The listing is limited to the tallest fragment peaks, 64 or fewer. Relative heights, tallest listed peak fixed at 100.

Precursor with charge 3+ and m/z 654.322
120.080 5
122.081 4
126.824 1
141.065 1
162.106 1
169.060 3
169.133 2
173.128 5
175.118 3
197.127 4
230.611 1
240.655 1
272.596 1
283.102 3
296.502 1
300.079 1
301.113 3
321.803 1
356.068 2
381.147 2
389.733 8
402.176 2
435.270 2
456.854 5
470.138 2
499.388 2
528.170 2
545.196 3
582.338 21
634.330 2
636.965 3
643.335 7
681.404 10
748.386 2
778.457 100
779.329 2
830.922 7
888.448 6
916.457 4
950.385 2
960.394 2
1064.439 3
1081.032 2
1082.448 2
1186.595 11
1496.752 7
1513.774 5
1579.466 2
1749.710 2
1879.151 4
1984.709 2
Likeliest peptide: none found
Measured neutral mass: 1959.944 Da

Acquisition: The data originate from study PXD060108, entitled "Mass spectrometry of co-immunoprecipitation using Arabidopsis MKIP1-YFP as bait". The biological source of the sample is Arabidopsis thaliana. Conditions of this sample: strain: Col-0; extract: anti-YFP co-immunoprecipitate. Cleavage enzyme: trypsin. Recorded on Q Exactive. These are deconvoluted peaks, so an ion of higher charge, the precursor included, can appear at its 1+ m/z.